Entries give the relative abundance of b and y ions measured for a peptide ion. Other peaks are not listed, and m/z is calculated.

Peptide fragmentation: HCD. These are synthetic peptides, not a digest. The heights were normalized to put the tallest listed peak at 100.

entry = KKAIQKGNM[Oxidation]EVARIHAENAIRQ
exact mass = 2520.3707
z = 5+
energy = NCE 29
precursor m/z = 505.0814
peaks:
> (129.102,100) b2(2+)
> (147.076,41) y1
> (208.634,2) y3(2+)
> (221.163,1) b4(2+)
> (244.153,5) y4(2+)
> (257.197,8) b2
> (285.192,1) b5(2+)
> (301.174,5) y5(2+)
> (303.178,33) y2
> (328.234,2) b3
> (349.240,11) b6(2+)
> (365.696,3) y6(2+)
> (377.750,2) b7(2+)
> (382.210,4) b10(3+)
> (401.214,6) y7(2+)
> (416.262,60) y3
> (441.318,3) b4
> (459.928,10) y12(3+)
> (487.299,49) y4
> (490.945,8) b13(3+)
> (508.289,3) b9(2+)
> (528.640,9) b14(3+)
> (551.955,5) y14(3+)
> (569.377,4) b5
> (572.811,7) b10(2+)
> (574.326,62) b15(3+)
> (589.969,6) y15(3+)
> (598.005,19) b16(3+)
> (601.342,91) y5
> (604.336,4) y10(2+)
> (608.976,47) y16(3+)
> (639.855,21) y11(2+)
> (641.019,17) b17(3+)
> (651.674,31) y17(3+)
> (679.034,15) b18(3+)
> (689.389,14) y12(2+)
> (694.360,8) y18(3+)
> (702.713,7) b19(3+)
> (730.384,16) y6
> (732.055,7) y19(3+)
> (753.910,5) y13(2+)
> (755.734,6) y20(3+)
> (801.421,4) y7
$$$$

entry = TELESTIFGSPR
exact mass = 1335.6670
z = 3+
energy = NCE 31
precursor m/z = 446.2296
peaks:
> (175.119,24) y1
> (231.098,30) b2
> (272.172,4) y2
> (282.150,1) y5(2+)
> (338.692,1) y6(2+)
> (344.182,16) b3
> (359.204,4) y3
> (416.225,46) y4
> (432.732,1) y8(2+)
> (473.224,17) b4
> (560.256,8) b5
> (563.294,100) y5
> (661.304,3) b6
> (676.378,6) y6
> (864.457,4) y8
> (993.500,1) y9
$$$$

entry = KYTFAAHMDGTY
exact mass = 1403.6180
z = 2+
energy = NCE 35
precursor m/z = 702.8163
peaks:
> (182.081,100) y1
> (283.129,31) y2
> (292.166,52) b2
> (340.150,19) y3
> (393.213,16) b3
> (410.211,33) b7(2+)
> (475.731,7) b8(2+)
> (533.245,24) b9(2+)
> (540.282,8) b4
> (561.755,20) b10(2+)
> (586.218,11) y5
> (611.319,10) b5
> (612.279,11) b11(2+)
> (682.356,34) b6
> (723.277,60) y6
> (794.314,19) y7
> (819.415,24) b7
> (865.351,17) y8
> (950.455,10) b8
> (1012.419,16) y9
> (1065.482,6) b9
> (1113.467,33) y10
> (1276.530,17) y11
$$$$

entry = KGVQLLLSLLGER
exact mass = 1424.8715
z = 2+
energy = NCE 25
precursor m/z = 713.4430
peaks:
> (175.119,31) y1
> (186.124,6) b2
> (285.192,29) b3
> (361.183,29) y3
> (413.251,5) b4
> (474.267,20) y4
> (526.335,44) b5
> (587.351,22) y5
> (639.419,61) b6
> (674.383,81) y6
> (752.503,49) b7
> (787.467,99) y7
> (839.535,14) b8
> (900.551,100) y8
> (952.619,19) b9
> (1013.635,61) y9
> (1065.703,23) b10
> (1141.694,46) y10
> (1240.762,15) y11
> (1251.767,15) b12
> (1297.784,75) y12
$$$$

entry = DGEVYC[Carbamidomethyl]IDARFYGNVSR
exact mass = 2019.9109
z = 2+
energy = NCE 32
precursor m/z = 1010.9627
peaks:
> (173.056,2) b2
> (175.119,15) y1
> (262.151,2) y2
> (302.098,19) b3
> (401.167,11) b4
> (532.284,4) y5
> (535.281,100) y9(2+)
> (564.230,2) b5
> (592.794,2) y10(2+)
> (695.347,4) y6
> (724.261,4) b6
> (729.351,2) y12(2+)
> (810.883,2) y13(2+)
> (842.416,8) y7
> (860.417,15) y14(2+)
> (952.372,5) b8
> (953.449,97) y16(2+)
> (1069.554,12) y9
$$$$

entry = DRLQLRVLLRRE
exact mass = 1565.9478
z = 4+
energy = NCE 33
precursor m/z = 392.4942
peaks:
> (148.060,4) y1
> (230.635,2) y3(2+)
> (257.143,4) b4(2+)
> (261.493,2) b6(3+)
> (272.135,46) b2
> (287.177,2) y4(2+)
> (304.162,9) y2
> (314.538,3) y7(3+)
> (343.719,22) y5(2+)
> (352.233,16) y8(3+)
> (385.219,33) b3
> (391.735,34) b6(2+)
> (393.253,100) y6(2+)
> (394.919,27) y9(3+)
> (421.938,16) b10(3+)
> (432.614,87) y10(3+)
> (441.269,21) b7(2+)
> (473.972,9) b11(3+)
> (497.811,19) b8(2+)
> (513.278,26) b4
> (554.353,8) b9(2+)
> (626.362,8) b5
$$$$

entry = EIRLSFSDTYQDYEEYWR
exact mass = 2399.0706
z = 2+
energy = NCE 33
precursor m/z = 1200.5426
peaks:
> (175.119,28) y1
> (361.198,6) y2
> (399.235,13) b3
> (524.262,28) y3
> (653.304,20) y4
> (945.410,97) y6
> (948.479,100) b8
> (1049.526,4) b9
> (1060.437,12) y7
> (1136.021,89) y17(2+)
> (1188.496,7) y8
> (1340.648,4) b11
> (1351.559,5) y9
> (1452.607,50) y10
> (1455.675,46) b12
$$$$

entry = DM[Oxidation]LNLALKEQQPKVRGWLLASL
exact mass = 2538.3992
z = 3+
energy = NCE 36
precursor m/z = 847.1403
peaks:
> (132.102,25) y1
> (219.134,61) y2
> (263.070,100) b2
> (290.171,3) y3
> (376.154,18) b3
> (490.197,17) b4
> (603.281,12) b5
> (674.318,6) b6
> (759.440,3) y7
> (877.010,7) y15(2+)
> (915.541,8) y8
> (933.552,10) y16(2+)
> (969.070,15) y17(2+)
> (1014.609,7) y9
> (1025.612,8) y18(2+)
> (1069.083,5) b18(2+)
> (1082.634,10) y19(2+)
> (1139.176,4) y20(2+)
> (1239.757,34) y11
> (1367.816,3) y12
> (1495.874,4) y13
$$$$

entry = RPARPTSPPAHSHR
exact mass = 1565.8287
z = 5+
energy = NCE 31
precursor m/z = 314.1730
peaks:
> (175.119,55) y1
> (241.153,37) b4(2+)
> (268.638,76) y4(2+)
> (289.680,11) b5(2+)
> (304.157,28) y5(2+)
> (312.178,22) y2
> (325.198,12) b3
> (340.204,42) b6(2+)
> (352.683,67) y6(2+)
> (383.720,65) b7(2+)
> (399.210,100) y3
> (401.209,13) y7(2+)
> (536.269,58) y4
> (607.306,53) y5
> (679.400,12) b6
> (704.359,24) y6
$$$$